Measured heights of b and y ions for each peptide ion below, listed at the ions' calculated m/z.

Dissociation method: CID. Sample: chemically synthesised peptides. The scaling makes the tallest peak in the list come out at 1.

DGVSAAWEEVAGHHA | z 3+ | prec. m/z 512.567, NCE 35
173.056	0.03 b2
211.101	0.01 y4^2
227.114	0.03 y2
272.124	0.10 b3
296.154	0.01 y6^2
359.156	0.02 b4
360.675	0.01 y7^2
364.173	0.03 y3
421.194	0.01 y4
425.196	0.02 y8^2
430.193	0.02 b5
492.231	0.05 y5
501.230	0.14 b6
518.236	0.02 y9^2
553.754	0.10 y10^2
589.273	0.11 y11^2
591.300	0.03 y6
632.789	1.00 y12^2
655.294	0.02 b13^2
682.323	0.27 y13^2
687.310	0.01 b7
710.834	0.01 y14^2
720.342	0.01 y7
723.823	0.27 b14^2
816.352	0.01 b8
849.385	0.01 y8
945.395	0.01 b9
1035.464	0.01 y9
1044.463	0.01 b10
1106.501	0.01 y10

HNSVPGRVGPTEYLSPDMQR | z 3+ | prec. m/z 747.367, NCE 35
217.613	0.01 y3^2
219.608	0.01 b4^2
252.109	0.10 b2
268.135	0.02 b5^2
275.126	0.01 y4^2
303.178	0.06 y2
323.652	0.01 y5^2
339.141	0.03 b3
367.169	0.01 y6^2
424.230	0.01 b8^2
434.218	0.16 y3
438.210	0.08 b4
501.267	0.03 b10^2
505.242	0.03 y8^2
535.262	0.04 b5
549.245	0.04 y4
592.284	0.02 b6
616.313	0.08 b12^2
620.287	0.04 y10^2
646.298	0.15 y5
668.814	0.12 y11^2
697.324	0.03 y12^2
733.330	0.15 y6
754.386	0.02 b14^2
797.902	0.06 b15^2
846.414	0.05 y7
846.429	0.05 b16^2
847.453	0.03 b8
853.420	0.04 y15^2
901.946	0.96 y16^2
903.942	0.20 b17^2
951.481	0.24 y17^2
969.462	0.08 b18^2
994.997	0.95 y18^2
1001.528	0.03 b10
1009.477	0.05 y8
1033.492	0.15 b19^2
1052.018	1.00 y19^2
1102.575	0.01 b11
1138.520	0.02 y9
1231.618	0.01 b12
1239.567	0.01 y10
1336.620	0.01 y11
1393.642	0.01 y12
1492.710	0.01 y13
1507.765	0.01 b14
1594.797	0.01 b15

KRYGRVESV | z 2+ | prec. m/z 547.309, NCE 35
205.118	0.05 y2
285.203	0.11 b2
295.169	0.01 y5^2
323.680	0.01 y6^2
331.198	0.15 b5^2
334.161	0.01 y3
380.732	0.03 b6^2
405.211	0.02 y7^2
445.254	1.00 b7^2
448.267	0.05 b3
483.262	0.41 y8^2
505.288	0.02 b4
589.330	0.01 y5
646.352	0.11 y6
661.389	0.02 b5
760.458	0.01 b6
809.415	0.53 y7
889.500	0.01 b7
965.516	0.01 y8